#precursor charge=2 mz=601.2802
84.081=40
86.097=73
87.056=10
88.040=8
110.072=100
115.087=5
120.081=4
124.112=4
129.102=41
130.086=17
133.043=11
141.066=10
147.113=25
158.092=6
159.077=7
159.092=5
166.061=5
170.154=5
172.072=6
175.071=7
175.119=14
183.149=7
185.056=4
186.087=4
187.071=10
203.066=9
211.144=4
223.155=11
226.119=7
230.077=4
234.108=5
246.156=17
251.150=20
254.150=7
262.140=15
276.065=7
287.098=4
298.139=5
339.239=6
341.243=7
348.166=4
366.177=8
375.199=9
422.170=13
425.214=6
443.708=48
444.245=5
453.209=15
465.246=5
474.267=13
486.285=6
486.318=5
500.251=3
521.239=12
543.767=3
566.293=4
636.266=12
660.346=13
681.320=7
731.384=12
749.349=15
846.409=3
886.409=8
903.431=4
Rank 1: DSIHLDVC(+57.02)DK (confidence 99%)
Modifications: carbamidomethylation on C8
Chemical formula: C49H80N14O19S
Precursor error: +1.1 ppm
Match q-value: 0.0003
From protein: Large ribosomal subunit protein bL31 (rpmE, A0AAW4BCE6)
Protein positions: 31-40
Organism: Vibrio anguillarum
Observed mass: 1200.546 Da
Residues whose order the peaks leave open: none
Fragment ions:
y1: 147.11
y2: 262.14
y3: 422.17
y4: 521.24
y5: 636.27
y6: 749.35
y7: 886.41
y7^2+: 443.71
y8^2+: 500.25
y9^2+: 543.77
b2: 203.07
b4: 453.21
b5: 566.29
b6: 681.32
y1-H2O: 129.10
y1-NH3: 130.09
y6-H2O^2+: 366.18
b2-H2O: 185.06
b3-H2O: 298.14
a1: 88.04
a2: 175.07
a4: 425.21
internal-IH-CO: 223.16
internal-IH: 251.15
internal-C(+57.02)D: 276.07
internal-HLDV: 465.25
K-NH3 immonium: 84.08
L/I immonium: 86.10
H immonium: 110.07
C(cam) immonium: 133.04

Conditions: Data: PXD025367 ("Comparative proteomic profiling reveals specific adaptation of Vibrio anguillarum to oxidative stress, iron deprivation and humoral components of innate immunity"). This sample is of Vibrio anguillarum origin. Protease for the digest: trypsin. Tandem mass spectra were obtained on Q Exactive by means of HCD fragmentation.